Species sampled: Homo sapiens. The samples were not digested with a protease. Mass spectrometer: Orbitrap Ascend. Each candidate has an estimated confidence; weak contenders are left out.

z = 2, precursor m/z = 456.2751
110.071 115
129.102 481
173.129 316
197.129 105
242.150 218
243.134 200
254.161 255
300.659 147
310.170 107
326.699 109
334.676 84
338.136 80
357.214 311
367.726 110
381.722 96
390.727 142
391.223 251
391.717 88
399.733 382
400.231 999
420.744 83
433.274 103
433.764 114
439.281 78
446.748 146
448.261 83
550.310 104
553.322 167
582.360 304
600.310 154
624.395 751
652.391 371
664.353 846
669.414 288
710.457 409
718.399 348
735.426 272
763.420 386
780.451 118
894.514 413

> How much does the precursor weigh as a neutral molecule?
910.536 Da, obtained as 2 × (m/z − 1.00728).

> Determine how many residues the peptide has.
Peptide length = 8 residues.

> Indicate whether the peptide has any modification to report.
The answer is no.

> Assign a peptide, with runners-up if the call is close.
RPGKNVQL
ID confidence: high

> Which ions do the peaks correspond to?
m/z 254.161: b(2)
m/z 439.281: b(4)
m/z 553.322: b(5)
m/z 652.391: b(6)
m/z 326.699: b(6)^2+
m/z 780.451: b(7)
m/z 390.727: b(7)^2+
m/z 242.150: y(2)-18
m/z 243.134: y(2)-17
m/z 763.420: b(7)-17
m/z 381.722: b(7)-18^2+
m/z 624.395: a(6)

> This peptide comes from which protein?
Serine/threonine-protein phosphatase PP1-alpha catalytic subunit (PPP1CA, P62136), residues 23 to 30.

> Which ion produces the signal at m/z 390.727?
The m/z 390.727 peak is b(7)^2+, meaning the first 7 residues (RPGKNVQ), charge 2+.